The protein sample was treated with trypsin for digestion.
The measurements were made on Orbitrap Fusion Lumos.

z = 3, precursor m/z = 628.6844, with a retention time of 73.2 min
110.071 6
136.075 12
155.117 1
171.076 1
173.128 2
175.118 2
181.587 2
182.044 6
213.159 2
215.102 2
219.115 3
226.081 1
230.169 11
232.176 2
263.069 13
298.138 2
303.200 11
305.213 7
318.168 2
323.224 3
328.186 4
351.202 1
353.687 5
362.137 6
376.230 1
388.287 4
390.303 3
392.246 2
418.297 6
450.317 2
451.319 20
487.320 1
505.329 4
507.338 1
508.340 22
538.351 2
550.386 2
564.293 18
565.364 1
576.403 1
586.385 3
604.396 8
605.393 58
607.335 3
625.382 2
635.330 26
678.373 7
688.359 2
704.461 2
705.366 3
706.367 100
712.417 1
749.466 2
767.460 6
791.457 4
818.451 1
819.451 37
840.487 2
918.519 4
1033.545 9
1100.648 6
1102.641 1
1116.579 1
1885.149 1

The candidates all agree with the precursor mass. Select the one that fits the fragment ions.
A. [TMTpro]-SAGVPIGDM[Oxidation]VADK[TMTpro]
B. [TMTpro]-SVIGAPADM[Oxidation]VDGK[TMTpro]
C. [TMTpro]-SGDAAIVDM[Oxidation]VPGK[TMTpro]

Choice C, [TMTpro]-SGDAAIVDM[Oxidation]VPGK[TMTpro]. For the b and y ions, the match counts are 2 for A, 4 for B and 12 for C.

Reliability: very high
Labelled peaks:
  706.367 b5
  605.393 y3
  819.451 b6
  635.330 b4
  508.340 y2
  451.319 y1
  564.293 b3
  263.069 DM[Oxidation] internal
  303.200 y3++
  1033.545 b8
  678.373 a5
  305.213 whole tag
  362.137 VDM[Oxidation] internal
  791.457 a6
  918.519 b7
  328.186 IVD internal
  607.335 a4
  392.246 b1
  215.102 VD internal
  704.461 y4
  688.359 b5-H2O
  213.159 IV internal
  1116.579 b9-CH4SO